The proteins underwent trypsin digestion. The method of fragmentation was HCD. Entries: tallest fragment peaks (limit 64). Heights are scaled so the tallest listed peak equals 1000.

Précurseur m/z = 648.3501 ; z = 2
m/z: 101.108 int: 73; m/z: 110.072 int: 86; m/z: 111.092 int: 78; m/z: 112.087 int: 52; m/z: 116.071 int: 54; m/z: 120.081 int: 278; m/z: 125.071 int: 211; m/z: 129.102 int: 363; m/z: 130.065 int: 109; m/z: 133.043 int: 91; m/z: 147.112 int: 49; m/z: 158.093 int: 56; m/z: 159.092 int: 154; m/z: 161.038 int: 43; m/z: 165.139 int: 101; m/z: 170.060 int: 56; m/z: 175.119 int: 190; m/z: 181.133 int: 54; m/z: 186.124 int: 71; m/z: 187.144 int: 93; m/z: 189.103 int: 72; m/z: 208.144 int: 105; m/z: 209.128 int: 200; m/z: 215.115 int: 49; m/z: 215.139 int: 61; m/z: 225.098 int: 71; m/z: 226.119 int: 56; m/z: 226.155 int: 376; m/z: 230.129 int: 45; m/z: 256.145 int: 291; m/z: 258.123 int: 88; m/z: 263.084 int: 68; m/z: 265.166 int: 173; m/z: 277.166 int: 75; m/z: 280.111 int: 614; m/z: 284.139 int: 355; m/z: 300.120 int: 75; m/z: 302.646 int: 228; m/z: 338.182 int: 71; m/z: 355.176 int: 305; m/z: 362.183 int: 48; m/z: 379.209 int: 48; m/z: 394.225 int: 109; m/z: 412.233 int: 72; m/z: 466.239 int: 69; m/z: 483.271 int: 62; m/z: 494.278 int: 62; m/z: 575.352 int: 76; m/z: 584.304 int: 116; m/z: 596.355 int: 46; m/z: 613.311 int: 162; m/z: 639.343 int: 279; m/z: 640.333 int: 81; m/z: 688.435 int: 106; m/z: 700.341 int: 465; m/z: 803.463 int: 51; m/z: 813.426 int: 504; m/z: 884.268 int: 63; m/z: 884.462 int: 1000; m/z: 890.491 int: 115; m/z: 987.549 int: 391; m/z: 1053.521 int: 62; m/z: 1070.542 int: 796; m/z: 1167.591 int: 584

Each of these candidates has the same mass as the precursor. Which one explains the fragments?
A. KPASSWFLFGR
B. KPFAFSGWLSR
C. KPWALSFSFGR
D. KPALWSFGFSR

Answer: C
b and y ions with a match: 6 for A, 5 for B, 14 for C and 9 for D.

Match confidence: 0.99
Ion assignments: y8 = 884.462, y9 = 1070.542, y10 = 1167.591, y7 = 813.426, y6 = 700.341, b2 = 226.155, PW internal = 284.139, PWA internal = 355.176, PW-CO internal = 256.145, precursor-H2O++ = 639.343, F immonium = 120.081, b2-NH3 = 209.128, y1 = 175.119, y5 = 613.311, W immonium = 159.092, y10++ = 584.304, b3-H2O = 394.225, b2-H2O = 208.144, WA internal = 258.123, a1 = 101.108, b3 = 412.233, y4 = 466.239, b4 = 483.271, y9-NH3 = 1053.521, y1-NH3 = 158.093, R-NH3 immonium = 112.087, y2-NH3 = 215.115, y3-NH3 = 362.183, y3 = 379.209, b5 = 596.355, WA-CO internal = 230.129
Likely also present: C[Carbamidomethyl]FPSDLSLLSR/2 at m/z 647.83, with y5 = 575.352, y6 = 688.435, y7 = 803.463, y8 = 890.491, y9 = 987.549